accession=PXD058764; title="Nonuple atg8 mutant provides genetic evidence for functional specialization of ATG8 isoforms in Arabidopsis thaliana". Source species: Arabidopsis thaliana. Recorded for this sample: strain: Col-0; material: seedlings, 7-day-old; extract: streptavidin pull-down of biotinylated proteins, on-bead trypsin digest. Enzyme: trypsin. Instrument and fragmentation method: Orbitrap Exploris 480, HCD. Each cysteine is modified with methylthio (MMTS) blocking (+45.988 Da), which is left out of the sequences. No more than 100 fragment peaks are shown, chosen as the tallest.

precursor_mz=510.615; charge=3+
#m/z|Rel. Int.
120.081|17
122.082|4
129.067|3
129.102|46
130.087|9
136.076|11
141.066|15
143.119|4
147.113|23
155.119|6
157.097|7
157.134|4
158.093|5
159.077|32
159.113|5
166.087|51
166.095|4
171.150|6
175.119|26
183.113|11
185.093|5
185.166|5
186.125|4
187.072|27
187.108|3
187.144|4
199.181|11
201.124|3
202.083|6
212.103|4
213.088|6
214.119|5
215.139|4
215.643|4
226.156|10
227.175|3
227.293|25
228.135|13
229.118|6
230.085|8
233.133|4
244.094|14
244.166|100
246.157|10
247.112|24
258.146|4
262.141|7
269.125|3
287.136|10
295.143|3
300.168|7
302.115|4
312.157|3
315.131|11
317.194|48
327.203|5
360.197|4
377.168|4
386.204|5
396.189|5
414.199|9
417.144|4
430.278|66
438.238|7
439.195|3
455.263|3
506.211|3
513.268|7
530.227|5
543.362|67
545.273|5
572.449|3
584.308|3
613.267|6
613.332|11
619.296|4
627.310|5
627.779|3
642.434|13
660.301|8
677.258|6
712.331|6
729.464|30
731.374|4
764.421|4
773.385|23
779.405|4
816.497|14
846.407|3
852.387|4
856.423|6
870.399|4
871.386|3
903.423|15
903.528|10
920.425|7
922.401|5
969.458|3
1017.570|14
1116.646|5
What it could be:
1. GEGAVVNSSSVLIAAR, 99%
PTMs: none; Chemical formula: C64H112N20O23; Matched intensity: 42%; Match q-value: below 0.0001; Residues the ladder does not order: G1-E2
Peak annotations:
* 543.36 = y5
* 430.28 = y4
* 317.19 = y3
* 159.08 = a2
* 729.46 = y7
* 187.07 = b2
* 175.12 = y1
* 1017.57 = y10
* 244.09 = b3
* 816.50 = y8
* 228.14 = internal-GAV
* 642.43 = y6
* 315.13 = b4
* 903.53 = y9
* 246.16 = y2
* 287.14 = a4
* 414.20 = b5
* 513.27 = b6
* 300.17 = y3-NH3
* 386.20 = a5
* 158.09 = y1-NH3
* 627.31 = b7
* 396.19 = b5-H2O
* 327.20 = internal-GAVV
* 1116.65 = y11
* 215.64 = y4++
* 870.40 = b10-H2O
* 969.46 = b11-H2O
* 871.39 = b10-NH3